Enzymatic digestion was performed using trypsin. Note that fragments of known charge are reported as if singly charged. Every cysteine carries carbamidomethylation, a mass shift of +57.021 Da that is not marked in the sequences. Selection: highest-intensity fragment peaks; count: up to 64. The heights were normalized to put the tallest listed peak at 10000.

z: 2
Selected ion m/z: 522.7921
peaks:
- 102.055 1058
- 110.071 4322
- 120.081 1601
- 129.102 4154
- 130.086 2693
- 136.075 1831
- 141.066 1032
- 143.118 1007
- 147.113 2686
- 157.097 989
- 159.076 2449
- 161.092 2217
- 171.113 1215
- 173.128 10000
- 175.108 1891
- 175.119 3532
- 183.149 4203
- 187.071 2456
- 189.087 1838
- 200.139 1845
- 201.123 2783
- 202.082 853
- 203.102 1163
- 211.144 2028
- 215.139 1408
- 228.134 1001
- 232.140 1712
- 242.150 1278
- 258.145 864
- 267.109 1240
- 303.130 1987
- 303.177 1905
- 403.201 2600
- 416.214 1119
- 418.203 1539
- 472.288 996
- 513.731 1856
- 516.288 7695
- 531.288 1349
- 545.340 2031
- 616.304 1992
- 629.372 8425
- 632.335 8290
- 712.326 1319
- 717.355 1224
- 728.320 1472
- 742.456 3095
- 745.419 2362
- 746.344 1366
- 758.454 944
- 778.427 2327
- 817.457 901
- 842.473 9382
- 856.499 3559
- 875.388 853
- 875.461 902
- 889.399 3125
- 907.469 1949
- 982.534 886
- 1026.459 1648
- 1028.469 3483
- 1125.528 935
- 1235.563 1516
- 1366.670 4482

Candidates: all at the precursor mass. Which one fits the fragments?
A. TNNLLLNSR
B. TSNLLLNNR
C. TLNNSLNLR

B: TSNLLLNNR. How many b and y ions does each candidate match? 1 for A, 9 for B and 2 for C.

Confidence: very high
Annotation: 161.092 = a2, 175.119 = y1, 189.087 = b2, 303.130 = b3, 403.201 = y3, 416.214 = b4, 516.288 = y4, 629.372 = y5, 742.456 = y6, 856.499 = y7